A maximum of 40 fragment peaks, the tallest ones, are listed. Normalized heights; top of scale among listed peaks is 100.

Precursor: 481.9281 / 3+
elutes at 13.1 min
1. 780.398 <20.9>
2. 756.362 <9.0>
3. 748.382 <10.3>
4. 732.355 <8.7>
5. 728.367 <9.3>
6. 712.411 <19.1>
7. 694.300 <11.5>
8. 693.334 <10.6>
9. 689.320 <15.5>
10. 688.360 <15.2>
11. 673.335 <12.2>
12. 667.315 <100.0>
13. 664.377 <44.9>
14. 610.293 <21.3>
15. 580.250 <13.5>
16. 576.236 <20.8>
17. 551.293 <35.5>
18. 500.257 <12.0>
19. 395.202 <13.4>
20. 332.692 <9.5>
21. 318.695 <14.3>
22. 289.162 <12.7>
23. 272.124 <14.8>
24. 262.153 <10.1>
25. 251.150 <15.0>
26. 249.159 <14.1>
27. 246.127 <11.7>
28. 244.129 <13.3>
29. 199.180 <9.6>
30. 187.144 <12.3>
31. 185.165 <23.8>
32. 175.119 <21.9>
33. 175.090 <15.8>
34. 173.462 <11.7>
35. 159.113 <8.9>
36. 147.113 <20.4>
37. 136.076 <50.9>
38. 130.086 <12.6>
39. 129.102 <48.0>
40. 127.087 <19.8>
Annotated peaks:
  136.076 immonium Y
  175.119 y(1)
  332.692 b(6) 2+
  395.202 y(3)
  551.293 b(5)
  610.293 y(6)
  664.377 b(6)
  667.315 y(7)
  780.398 y(8)
Putative IDs:
  KGHEVIIGGGTYGR - 0.90
Modifications: none
Explained intensity: 41%
Cleavages seen: 6 of 13
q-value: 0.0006
Neutral mass: 1442.762 Da

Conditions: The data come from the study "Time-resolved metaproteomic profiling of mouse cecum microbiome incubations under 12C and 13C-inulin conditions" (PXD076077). Proteolysis was carried out with trypsin. Precursors were fragmented using HCD; instrument: Orbitrap Fusion.